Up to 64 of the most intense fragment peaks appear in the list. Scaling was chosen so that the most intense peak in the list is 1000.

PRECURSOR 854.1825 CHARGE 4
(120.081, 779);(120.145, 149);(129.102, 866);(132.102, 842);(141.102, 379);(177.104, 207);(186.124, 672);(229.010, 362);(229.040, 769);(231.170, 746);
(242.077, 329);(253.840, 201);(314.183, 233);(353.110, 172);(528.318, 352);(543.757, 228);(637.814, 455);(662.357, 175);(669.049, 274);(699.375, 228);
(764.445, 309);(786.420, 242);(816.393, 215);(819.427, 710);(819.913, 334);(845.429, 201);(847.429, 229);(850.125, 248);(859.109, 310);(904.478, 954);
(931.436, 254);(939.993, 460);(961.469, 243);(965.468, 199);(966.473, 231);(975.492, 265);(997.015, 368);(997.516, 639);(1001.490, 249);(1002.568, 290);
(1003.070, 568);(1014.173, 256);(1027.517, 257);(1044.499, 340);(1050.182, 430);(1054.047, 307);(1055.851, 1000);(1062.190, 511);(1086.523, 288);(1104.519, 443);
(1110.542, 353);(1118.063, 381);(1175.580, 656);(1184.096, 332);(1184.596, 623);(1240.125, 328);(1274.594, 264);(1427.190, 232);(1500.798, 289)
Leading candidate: [Carbamidomethyl]-KQTIGNSC[Carbamidomethyl]GTIGLIHAVANNQDKLGFEDGSVL (confidence 0.65); else K[Carbamidomethyl]QTIGNSC[Carbamidomethyl]GTIGLIHAVANNQDKLGFEDGSVL (confidence 0.20); else another sequence or form (confidence 0.15)
Same sequence; the site is what is uncertain.
Organism: Homo sapiens
Ion assignments for the leading candidate: {"120.081": "imm(F)", "132.102": "y1", "186.124": "b1", "231.170": "y2", "314.183": "b2", "528.318": "b4", "543.757": "b10-H2O^2", "637.814": "b12^2", "699.375": "b6", "786.420": "b7", "819.427": "b15^2", "904.478": "b17^2", "939.993": "b18^2", "975.492": "b27^3", "997.015": "b19^2", "997.516": "b19^2+i", "1054.047": "b20^2", "1104.519": "b10", "1118.063": "b21^2", "1175.580": "b22^2", "1274.594": "b12", "1500.798": "b14"}

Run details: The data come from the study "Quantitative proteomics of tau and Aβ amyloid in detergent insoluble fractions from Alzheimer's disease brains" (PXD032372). The sample derives from Homo sapiens. Sample conditions: material: frontal cortex; clinical group: Alzheimer's disease. Proteolytic enzyme: Lys-N. The spectra come from Orbitrap Eclipse, and fragmentation was by HCD.